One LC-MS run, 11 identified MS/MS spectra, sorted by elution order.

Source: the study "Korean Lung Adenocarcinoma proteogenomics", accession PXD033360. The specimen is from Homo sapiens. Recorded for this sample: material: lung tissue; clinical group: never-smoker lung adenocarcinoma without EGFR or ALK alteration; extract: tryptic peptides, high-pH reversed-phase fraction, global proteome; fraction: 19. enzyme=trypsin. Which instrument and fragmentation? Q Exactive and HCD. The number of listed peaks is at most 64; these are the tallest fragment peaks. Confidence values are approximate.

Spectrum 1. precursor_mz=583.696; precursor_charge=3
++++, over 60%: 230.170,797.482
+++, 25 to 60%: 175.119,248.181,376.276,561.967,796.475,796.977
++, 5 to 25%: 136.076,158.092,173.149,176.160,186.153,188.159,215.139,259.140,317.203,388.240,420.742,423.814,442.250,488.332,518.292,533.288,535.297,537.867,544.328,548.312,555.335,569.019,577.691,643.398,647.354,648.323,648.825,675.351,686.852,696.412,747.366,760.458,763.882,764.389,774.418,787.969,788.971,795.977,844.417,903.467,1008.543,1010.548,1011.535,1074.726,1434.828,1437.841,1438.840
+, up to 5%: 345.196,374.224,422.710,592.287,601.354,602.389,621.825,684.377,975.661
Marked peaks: 230.170 cleaved tag, 317.203 b1, 374.224 b2, 376.276 y1, 423.814 y3++, 488.332 y4++, 537.867 y5++, 577.691 p-H2O+++, 602.389 y6++, 647.354 a5, 675.351 b5, 774.418 b6, 903.467 b7, 975.661 y4, 1074.726 y5
Putative peptide: [+229.1629]-SGTAEVELK[+229.1629]K[+229.1629] (confidence 0.90)

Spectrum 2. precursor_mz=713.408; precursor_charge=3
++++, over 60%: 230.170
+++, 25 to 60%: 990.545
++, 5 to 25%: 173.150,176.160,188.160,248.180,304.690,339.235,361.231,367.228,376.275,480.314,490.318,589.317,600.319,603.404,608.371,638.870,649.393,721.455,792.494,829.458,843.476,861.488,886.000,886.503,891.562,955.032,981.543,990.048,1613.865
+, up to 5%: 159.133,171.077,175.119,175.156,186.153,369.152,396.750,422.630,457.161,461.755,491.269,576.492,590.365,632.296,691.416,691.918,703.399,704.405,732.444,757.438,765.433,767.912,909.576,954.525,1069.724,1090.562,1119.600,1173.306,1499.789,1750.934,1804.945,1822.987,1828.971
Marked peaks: 230.170 cleaved tag, 304.690 b3++, 339.235 a1, 361.231 b4++, 367.228 b1, 376.275 y1, 396.750 b5++, 480.314 b2, 490.318 y2, 590.365 b3-H2O, 603.404 y3, 608.371 b3, 638.870 b9++, 703.399 b10++, 721.455 b4, 732.444 y4, 765.433 y11++, 767.912 b11++, 792.494 b5, 829.458 y12++, 843.476 y5-H2O, 861.488 y5, 886.000 y13++, 886.503 y13++ iso1, 891.562 b6, 1090.562 y7
Putative peptide: [+229.1629]-HLQLAVRNDEELNK[+229.1629] selected as M+1 (confidence 0.99)

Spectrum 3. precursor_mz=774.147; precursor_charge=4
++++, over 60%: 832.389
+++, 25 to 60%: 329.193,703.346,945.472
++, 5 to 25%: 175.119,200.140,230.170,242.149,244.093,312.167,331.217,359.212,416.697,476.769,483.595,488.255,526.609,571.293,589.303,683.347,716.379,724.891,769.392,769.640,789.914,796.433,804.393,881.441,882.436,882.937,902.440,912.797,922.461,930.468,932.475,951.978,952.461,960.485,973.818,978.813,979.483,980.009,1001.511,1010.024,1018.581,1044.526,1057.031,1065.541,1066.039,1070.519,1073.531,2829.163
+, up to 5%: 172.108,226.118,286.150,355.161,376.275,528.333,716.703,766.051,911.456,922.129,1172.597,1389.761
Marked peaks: 175.119 y1, 226.118 PQ internal, 230.170 cleaved tag, 242.149 IQ internal, 244.093 NE internal, 312.167 y3-NH3, 329.193 y3, 331.217 a1, 355.161 EPQ internal, 359.212 b1, 476.769 y8++, 483.595 y12+++, 488.255 b2, 526.609 y13+++, 571.293 b3-H2O, 589.303 b3, 683.347 y6, 703.346 b4, 724.891 y12++, 766.051 b17+++, 769.392 p-NH3++++, 769.640 p-NH3++++ iso1, 796.433 y7, 804.393 a5, 832.389 b5, 902.440 y15-NH3++, 945.472 b6, 951.978 y16-NH3++, 960.485 y16++, 1001.511 y17-NH3++, 1010.024 y17++, 1065.541 y18-NH3++, 1066.039 y18-NH3++ iso1, 1070.519 b16++, 1073.531 b7, 1172.597 b8
Putative peptide: [+229.1629]-EETNEIQVVNEEPQRDRLPQEPGR selected as M+2 (confidence 0.99)

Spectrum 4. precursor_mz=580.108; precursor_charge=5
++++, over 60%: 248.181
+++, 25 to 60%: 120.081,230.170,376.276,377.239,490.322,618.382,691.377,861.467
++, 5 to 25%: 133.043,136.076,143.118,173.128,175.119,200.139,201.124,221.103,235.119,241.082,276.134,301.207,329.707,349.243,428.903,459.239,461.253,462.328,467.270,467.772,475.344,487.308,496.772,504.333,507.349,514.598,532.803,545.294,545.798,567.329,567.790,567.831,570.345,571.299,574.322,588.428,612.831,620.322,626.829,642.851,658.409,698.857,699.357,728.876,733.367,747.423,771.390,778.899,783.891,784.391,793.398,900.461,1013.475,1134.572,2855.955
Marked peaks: 120.081 imm(F), 136.076 imm(Y), 230.170 cleaved tag, 301.207 b1, 376.276 y1, 487.308 y2-NH3, 496.772 b7++, 504.333 y2, 545.294 b8++, 545.798 b8++ iso1, 626.829 b9++, 658.409 y4-CH4SO, 698.857 b11++, 699.357 b11++ iso1, 733.367 b12-H2O++, 783.891 b13-H2O++, 784.391 b13-H2O++ iso1
Putative peptide: [+229.1629]-AVTGYRDPYSGSTISLFQAM[+15.9949]QK[+229.1629] selected as M+2 (confidence 0.90)

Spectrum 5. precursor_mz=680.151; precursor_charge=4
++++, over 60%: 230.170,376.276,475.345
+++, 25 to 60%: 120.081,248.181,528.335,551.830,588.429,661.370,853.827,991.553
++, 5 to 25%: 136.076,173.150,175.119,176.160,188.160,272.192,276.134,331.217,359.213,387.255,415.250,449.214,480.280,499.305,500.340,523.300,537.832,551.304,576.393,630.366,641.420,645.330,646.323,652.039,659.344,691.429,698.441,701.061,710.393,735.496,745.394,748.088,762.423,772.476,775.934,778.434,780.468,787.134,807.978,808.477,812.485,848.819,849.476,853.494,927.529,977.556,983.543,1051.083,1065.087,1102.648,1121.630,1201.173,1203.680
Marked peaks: 120.081 imm(F), 230.170 cleaved tag, 331.217 a1, 359.213 b1, 376.276 y1, 475.345 y2, 523.300 b10+++, 551.830 b6++, 588.429 y3, 646.323 b4, 661.370 b14+++, 710.393 b15+++, 735.496 y4, 745.394 b5, 748.088 b16+++, 775.934 b10-NH3++, 807.978 y12++, 808.477 y12++ iso1, 991.553 b14++, 1065.087 b15++, 1102.648 b6, 1121.630 b16++
Putative peptide: [+229.1629]-EASEVK[+229.1629]PPRDITAEFLVK[+229.1629] selected as M+1 (confidence 0.99)

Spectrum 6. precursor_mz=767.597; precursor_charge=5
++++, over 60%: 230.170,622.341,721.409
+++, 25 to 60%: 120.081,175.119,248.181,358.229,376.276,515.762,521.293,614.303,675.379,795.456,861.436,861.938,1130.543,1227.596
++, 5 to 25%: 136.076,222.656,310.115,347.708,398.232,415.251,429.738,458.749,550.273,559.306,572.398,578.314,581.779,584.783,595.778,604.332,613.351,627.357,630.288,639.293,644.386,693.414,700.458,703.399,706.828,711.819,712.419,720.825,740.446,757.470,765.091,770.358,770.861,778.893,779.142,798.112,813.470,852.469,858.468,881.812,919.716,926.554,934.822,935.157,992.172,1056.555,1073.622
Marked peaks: 120.081 imm(F), 136.076 imm(Y), 175.119 y1, 222.656 y3++, 230.170 cleaved tag, 310.115 HGD internal, 358.229 b1, 429.738 b5++, 515.762 b7++, 521.293 b2, 572.398 LTK[+229.1629] internal, 595.778 b8++, 604.332 b3-H2O, 622.341 b3, 627.357 y5-NH3, 630.288 b9-H2O++, 639.293 b9++, 644.386 y5, 675.379 y12++, 693.414 a4, 703.399 b4-H2O, 711.819 b10-H2O++, 720.825 b10++, 721.409 b4, 740.446 y6-NH3, 757.470 y6, 765.091 y18+++, 770.358 b11++, 770.861 b11++ iso1, 798.112 y19+++, 852.469 y20+++, 858.468 b5, 861.436 y15++, 861.938 y15++ iso1, 934.822 y22+++, 935.157 y22+++ iso1, 992.172 y24+++
Putative peptide: [+229.1629]-QYTVHGDC[+57.0215]SYVLTK[+229.1629]PC[+57.0215]DSSAFTVLAELRR selected as M+2 (confidence 0.99)

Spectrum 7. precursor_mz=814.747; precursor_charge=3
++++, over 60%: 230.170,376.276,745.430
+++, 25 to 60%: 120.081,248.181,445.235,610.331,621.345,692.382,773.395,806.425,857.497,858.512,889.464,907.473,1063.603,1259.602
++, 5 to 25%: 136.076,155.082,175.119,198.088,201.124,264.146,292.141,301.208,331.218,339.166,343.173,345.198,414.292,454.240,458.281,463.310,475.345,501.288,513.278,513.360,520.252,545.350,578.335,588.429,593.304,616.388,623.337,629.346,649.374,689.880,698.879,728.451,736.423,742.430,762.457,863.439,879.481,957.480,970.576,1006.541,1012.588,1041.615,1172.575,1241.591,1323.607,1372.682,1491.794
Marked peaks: 136.076 imm(Y), 175.119 y1, 230.170 cleaved tag, 339.166 GIAD[-18.0106] internal, 343.173 y3, 345.198 b1, 458.281 b2, 513.278 y5, 593.304 y6-NH3, 610.331 y6, 621.345 b3, 692.382 b4, 773.395 y7, 806.425 b5, 879.481 a6, 889.464 b6-H2O, 907.473 b6, 957.480 y9-CH4SO, 1006.541 b7, 1172.575 y12-CH4SO, 1259.602 y13-CH4SO, 1323.607 y13, 1372.682 y14-CH4SO
Putative peptide: [+229.1629]-DLYANTVLSGGTTM[+15.9949]YPGIAD[-18.0106]R (confidence 0.85)

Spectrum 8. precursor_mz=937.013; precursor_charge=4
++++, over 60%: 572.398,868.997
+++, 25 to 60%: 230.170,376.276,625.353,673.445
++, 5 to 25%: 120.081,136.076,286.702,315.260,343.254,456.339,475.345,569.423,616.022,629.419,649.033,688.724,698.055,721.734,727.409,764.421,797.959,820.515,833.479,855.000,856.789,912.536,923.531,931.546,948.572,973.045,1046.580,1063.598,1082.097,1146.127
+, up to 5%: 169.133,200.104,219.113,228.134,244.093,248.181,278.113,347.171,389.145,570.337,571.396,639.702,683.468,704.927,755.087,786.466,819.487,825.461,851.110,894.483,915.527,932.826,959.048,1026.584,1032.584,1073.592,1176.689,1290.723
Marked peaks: 120.081 imm(F), 136.076 imm(Y), 200.104 AQ internal, 219.113 AF internal, 228.134 LN internal, 230.170 cleaved tag, 244.093 DQ internal, 278.113 YN internal, 286.702 y3++, 315.260 a1, 343.254 b1, 347.171 FAQ internal, 376.276 y1, 456.339 b2, 475.345 y2, 569.423 b3, 572.398 y3, 625.353 b15+++, 649.033 b16+++, 673.445 y4, 683.468 b4, 698.055 b17+++, 704.927 b10++, 721.734 b18+++, 764.421 b19+++, 797.959 b12++, 820.515 y5, 833.479 b13++, 856.789 b21+++, 868.997 b14++, 894.483 b22+++, 912.536 b6, 931.546 y6-NH3, 932.826 b23+++, 948.572 y6, 973.045 b16++, 1026.584 b7, 1046.580 b17++, 1063.598 y7, 1073.592 b18-NH3++, 1082.097 b18++, 1146.127 b19++, 1176.689 y8, 1290.723 y9
Putative peptide: [+229.1629]-LLLNNDNLLREGAAHAFAQYNLDQFTPVK[+229.1629] selected as M+1 (confidence 0.98)

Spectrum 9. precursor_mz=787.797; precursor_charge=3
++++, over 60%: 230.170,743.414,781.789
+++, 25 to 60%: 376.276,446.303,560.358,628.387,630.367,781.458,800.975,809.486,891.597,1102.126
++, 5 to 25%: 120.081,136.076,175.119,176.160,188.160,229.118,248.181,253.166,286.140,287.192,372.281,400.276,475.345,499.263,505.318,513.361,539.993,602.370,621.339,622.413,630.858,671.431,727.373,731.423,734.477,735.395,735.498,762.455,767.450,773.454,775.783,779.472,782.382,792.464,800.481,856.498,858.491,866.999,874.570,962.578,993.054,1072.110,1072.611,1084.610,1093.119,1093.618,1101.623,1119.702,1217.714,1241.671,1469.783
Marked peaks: 120.081 imm(F), 229.118 LD internal, 230.170 cleaved tag, 287.192 b1, 372.281 a2, 376.276 y1, 400.276 b2, 446.303 y5++, 475.345 y2, 499.263 DLRN internal, 513.361 b3, 560.358 y7++, 621.339 b9++, 622.413 y3, 628.387 b4, 735.395 b11++, 735.498 y4, 743.414 b5, 781.458 p-H2O+++, 781.789 p-NH3+++, 800.481 y11-H2O++, 800.975 y11-NH3++, 809.486 y11++, 856.498 b6, 858.491 y12-NH3++, 866.999 y12++, 874.570 y5-NH3, 891.597 y5, 993.054 b15++, 1119.702 y7, 1217.714 y8-NH3, 1241.671 b9, 1469.783 b11
Putative peptide: [+229.1629]-GLLDDLRNDLDRLFVK[+229.1629] selected as M+1 (confidence 0.99)

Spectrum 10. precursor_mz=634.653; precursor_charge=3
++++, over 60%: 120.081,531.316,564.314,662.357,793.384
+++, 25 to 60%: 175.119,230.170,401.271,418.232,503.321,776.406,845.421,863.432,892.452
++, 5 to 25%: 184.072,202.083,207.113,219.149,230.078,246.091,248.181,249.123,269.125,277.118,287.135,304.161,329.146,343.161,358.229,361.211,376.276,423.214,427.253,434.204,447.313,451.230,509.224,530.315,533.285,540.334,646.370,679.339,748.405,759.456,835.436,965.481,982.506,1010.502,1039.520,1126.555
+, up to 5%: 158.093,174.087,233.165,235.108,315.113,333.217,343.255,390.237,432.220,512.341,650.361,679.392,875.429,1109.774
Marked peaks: 120.081 imm(F), 158.093 y1-NH3, 174.087 NS-CO internal, 175.119 y1, 184.072 NS-H2O internal, 202.083 NS internal, 207.113 SF-CO internal, 230.078 ND internal, 230.170 cleaved tag, 235.108 SF internal, 246.091 MN internal, 249.123 FE-CO internal, 277.118 FE internal, 287.135 y2-NH3, 304.161 y2, 329.146 VND internal, 333.217 a1, 343.161 NDI internal, 361.211 b1, 390.237 a2, 418.232 b2, 434.204 y3-NH3, 451.230 y3, 503.321 a3, 531.316 b3, 564.314 y4, 662.357 b4, 679.339 y5, 748.405 a5, 776.406 b5, 793.384 y6, 835.436 a6, 845.421 b6-H2O, 863.432 b6, 875.429 y7-NH3, 892.452 y7, 982.506 a7, 1010.502 b7, 1039.520 y8, 1126.555 y9
Putative peptide: [+229.1629]-MGIMNSFVNDIFER (confidence 0.99)

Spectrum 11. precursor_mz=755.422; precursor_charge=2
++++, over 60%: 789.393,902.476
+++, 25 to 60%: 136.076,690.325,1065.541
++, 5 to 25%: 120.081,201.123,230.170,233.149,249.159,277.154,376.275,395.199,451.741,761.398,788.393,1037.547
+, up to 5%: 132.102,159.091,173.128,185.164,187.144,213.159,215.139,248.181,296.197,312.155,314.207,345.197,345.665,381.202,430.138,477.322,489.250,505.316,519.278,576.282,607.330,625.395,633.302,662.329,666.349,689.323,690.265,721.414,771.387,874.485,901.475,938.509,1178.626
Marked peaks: 132.102 y1, 136.076 imm(Y), 173.128 VT-CO internal, 185.164 VI-CO internal, 201.123 VT internal, 213.159 VI internal, 215.139 y2-H2O, 230.170 cleaved tag, 233.149 y2, 249.159 IY-CO internal, 277.154 IY internal, 314.207 y3-H2O, 345.197 b1, 489.250 b3, 576.282 b4, 633.302 b5, 662.329 a6, 690.325 b6, 761.398 a7, 771.387 b7-H2O, 789.393 b7, 874.485 a8, 902.476 b8, 1037.547 a9, 1065.541 b9, 1178.626 b10
Putative peptide: [+229.1629]-DGSSGGVIYLVTI (confidence 0.99)